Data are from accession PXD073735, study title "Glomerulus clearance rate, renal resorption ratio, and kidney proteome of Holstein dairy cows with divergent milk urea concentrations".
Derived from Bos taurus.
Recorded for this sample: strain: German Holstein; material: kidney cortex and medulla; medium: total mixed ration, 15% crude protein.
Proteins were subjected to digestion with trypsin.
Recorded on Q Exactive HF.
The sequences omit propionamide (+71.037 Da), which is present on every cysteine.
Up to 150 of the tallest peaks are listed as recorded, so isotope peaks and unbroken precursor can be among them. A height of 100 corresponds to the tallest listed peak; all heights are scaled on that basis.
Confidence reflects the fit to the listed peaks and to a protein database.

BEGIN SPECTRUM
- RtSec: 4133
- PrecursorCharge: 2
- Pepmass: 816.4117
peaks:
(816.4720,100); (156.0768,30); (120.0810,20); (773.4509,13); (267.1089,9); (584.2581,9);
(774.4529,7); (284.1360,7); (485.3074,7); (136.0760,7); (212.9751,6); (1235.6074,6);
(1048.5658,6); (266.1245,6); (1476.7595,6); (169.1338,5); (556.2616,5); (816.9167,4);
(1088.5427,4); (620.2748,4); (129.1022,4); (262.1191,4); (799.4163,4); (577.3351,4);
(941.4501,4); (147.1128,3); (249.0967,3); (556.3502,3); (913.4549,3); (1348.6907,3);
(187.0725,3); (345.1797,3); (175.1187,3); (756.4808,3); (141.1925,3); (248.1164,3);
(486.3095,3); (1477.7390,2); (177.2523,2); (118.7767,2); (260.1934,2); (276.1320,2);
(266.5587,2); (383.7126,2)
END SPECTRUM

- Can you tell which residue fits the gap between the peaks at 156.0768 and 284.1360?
  Taking the difference yields 128.0592, in agreement with glutamine (Q), residue mass 128.0586.

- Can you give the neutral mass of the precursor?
  A neutral mass of 1630.809 Da follows from (m/z − 1.00728) × 2.

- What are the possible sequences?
  FNANHPFLFFIQH (99%)

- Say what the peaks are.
  imm. F (120.0810) | y1 (156.0768) | b2 (262.1191) | y2-18 (266.1245) | y2-17 (267.1089) | y2 (284.1360) | a5 (556.2616) | b5 (584.2581) | b8 (941.4501) | y8 (1048.5658) | b9 (1088.5427) | b10 (1235.6074) | b11 (1348.6907) | b12 (1476.7595)